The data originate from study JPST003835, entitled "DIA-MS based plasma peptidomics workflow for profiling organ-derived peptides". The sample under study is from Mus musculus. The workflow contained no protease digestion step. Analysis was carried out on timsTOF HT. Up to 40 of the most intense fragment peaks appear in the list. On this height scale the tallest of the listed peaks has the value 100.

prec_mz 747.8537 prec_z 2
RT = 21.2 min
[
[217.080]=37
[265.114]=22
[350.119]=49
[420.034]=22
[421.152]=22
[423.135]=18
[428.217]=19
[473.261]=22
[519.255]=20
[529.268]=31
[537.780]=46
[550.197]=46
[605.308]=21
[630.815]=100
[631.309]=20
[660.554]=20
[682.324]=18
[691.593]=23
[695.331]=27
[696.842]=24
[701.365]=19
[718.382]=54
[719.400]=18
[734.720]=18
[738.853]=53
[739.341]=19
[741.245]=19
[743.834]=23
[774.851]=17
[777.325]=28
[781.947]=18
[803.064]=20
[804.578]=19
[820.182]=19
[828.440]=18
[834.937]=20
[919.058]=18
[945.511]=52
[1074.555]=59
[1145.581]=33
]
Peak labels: 350.12 [y3 +DES]; 421.15 [y4 +A]; 550.20 [y5 +E]; 777.33 [y7 +NL]; 605.31 [b6]; 718.38 [b7 +I]; 945.51 [b9 +NL]; 473.26 [b9 2+]; 1074.56 [b10 +E]; 537.78 [b10 2+]; 1145.58 [b11 +A]; 630.82 [b12 2+ +D]; 695.33 [b13 2+ +E]; 217.08 [y2-H2O]; 701.37 [b7-NH3]; 529.27 [b10-NH3 2+]; 738.85 [precursor-H2O 2+]; 739.34 [precursor-NH3 2+]
Rank 1: AKFGSNINLEADES (high, 99%)
Modified residues: none
Theoretical neutral mass: 1493.6998 Da
Share of listed intensity explained: 62%
Protein match: Prefoldin subunit 4 (Pfdn4, Q3UWL8)
Measured neutral mass: 1493.693 Da
Order not fixed by the main ion series: A1-N6, N8-L9